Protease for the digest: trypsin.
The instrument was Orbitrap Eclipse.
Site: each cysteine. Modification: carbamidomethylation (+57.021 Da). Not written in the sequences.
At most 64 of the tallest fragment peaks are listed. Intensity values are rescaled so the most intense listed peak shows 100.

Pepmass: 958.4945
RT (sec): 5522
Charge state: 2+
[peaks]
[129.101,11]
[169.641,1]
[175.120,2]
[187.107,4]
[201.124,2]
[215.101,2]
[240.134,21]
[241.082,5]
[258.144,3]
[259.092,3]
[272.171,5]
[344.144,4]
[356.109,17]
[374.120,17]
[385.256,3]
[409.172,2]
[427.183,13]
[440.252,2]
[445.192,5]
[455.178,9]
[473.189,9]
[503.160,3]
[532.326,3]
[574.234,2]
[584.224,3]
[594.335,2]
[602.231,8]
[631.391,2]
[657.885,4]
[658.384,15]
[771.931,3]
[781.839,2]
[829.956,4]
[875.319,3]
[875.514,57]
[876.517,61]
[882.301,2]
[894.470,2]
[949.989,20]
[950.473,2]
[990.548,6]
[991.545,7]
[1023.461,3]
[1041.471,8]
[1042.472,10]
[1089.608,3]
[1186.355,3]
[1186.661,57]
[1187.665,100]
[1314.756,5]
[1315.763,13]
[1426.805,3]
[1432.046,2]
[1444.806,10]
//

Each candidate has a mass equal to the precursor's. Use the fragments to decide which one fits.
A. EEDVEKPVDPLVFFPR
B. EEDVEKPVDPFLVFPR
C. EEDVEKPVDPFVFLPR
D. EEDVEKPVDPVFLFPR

Option C, EEDVEKPVDPFVFLPR. Tally of matched b and y ions: 14 for A, 15 for B, 17 for C and 15 for D.

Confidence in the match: 0.99
Peaks accounted for:
- 175.120: y1
- 187.107: internal DV-CO
- 215.101: internal DV
- 240.134: internal EK-H2O
- 241.082: b2-H2O
- 258.144: internal EK
- 259.092: b2
- 272.171: y2
- 344.144: internal EDV
- 356.109: b3-H2O
- 374.120: b3
- 385.256: y3
- 440.252: internal KPVD
- 445.192: a4
- 455.178: b4-H2O
- 473.189: b4
- 532.326: y4
- 574.234: a5
- 584.224: b5-H2O
- 602.231: b5
- 631.391: y5
- 657.885: y11²⁺
- 771.931: y13²⁺
- 875.514: y7
- 876.517: y7 iso1
- 949.989: parent-NH3²⁺
- 990.548: y8
- 991.545: y8 iso1
- 1023.461: b9-H2O
- 1041.471: b9
- 1089.608: y9
- 1186.661: y10
- 1314.756: y11